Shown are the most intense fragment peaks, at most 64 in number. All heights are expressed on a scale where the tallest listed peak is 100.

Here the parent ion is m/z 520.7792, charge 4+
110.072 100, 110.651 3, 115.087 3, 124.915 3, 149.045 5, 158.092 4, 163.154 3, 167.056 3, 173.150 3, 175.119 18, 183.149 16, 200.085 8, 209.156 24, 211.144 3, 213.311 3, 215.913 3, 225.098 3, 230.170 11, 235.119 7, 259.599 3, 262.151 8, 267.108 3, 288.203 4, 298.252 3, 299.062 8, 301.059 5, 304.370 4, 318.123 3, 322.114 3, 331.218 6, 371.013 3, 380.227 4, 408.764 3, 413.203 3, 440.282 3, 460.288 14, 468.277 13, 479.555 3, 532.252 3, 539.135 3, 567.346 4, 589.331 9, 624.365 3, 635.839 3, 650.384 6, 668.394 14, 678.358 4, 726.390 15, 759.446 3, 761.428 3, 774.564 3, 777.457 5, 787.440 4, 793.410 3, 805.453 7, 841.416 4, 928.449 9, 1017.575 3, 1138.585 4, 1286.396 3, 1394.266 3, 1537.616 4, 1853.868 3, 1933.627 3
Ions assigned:
  175.119 y1 +R
  288.203 y2 +L
  460.288 y4 +AT
  589.331 y5 +E
  726.390 y6 +H
  841.416 y7 +D
  928.449 y8 +S
  1138.585 y10 +PI
  331.218 b1 +[TMT6plex]-T
  468.277 b2 +H
  567.346 b3 +V
  668.394 b4 +T
  805.453 b5 +H
  158.092 y1-NH3
  650.384 b4-H2O
  787.440 b5-H2O
  440.282 a2
  777.457 a5
  183.149 int. PI-CO
  211.144 int. PI
  235.119 int. HP
  267.108 int. HE
  413.203 int. PISD
  110.072 imm(H)
  230.170 intact tag
Match: [TMT6plex]-THVTHHPISDHEATLR
Confidence: toss-up
Runners-up: [TMT6plex]-THVTHHPLSDHEATLR - toss-up
Leucine and isoleucine cannot be told apart here.
Precursor neutral mass: 2079.088 Da

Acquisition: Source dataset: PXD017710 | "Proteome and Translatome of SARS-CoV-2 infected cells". The sample was obtained from Homo sapiens. Recorded for this sample: run type: fraction series; material: cells; fraction: 7. Digestion protease: trypsin. The peptide ions were fragmented by HCD; the mass spectrometer was Q Exactive HF.